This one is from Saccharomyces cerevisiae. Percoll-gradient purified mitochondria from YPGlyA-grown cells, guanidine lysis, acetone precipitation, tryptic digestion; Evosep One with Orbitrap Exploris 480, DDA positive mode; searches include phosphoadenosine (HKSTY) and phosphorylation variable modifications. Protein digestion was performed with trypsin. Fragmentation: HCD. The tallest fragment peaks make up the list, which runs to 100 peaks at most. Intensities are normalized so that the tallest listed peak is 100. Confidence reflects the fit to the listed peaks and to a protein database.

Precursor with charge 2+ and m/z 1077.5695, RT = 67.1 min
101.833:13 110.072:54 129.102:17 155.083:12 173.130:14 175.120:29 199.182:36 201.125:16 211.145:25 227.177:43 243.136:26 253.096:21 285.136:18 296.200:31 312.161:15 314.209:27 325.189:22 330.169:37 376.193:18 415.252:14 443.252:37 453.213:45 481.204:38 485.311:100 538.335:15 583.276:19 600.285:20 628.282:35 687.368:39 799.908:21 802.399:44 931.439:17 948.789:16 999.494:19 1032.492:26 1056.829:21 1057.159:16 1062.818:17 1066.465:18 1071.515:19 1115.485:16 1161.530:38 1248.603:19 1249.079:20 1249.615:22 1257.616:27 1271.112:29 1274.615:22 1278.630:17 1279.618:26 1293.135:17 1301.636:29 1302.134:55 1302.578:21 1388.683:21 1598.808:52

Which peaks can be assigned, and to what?
y1-H2O 129.102; a2 199.182; b2 227.177; b3-H2O 296.200; b3 314.209; int PLN 325.189; int SLE 330.169; int LSLE 443.252; y4 485.311; b5-H2O 538.335; y6 687.368; y14^2+ 799.908; y7 802.399; y8 931.439; y9 1032.492; y10 1161.530; y11 1274.615; y12 1388.683; y14 1598.808

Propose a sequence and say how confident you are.
* ILSLEPLNIETEN[Deamidated]SDPQLK (confident, 98%)

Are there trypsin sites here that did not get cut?
None present.

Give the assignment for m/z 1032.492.
m/z 1032.492 is identified as y9, representing the last 9 residues (TENSDPQLK), charge 1+.

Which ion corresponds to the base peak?
The signal at m/z 485.311 is annotated y4: the last 4 residues (PQLK), charge 1+.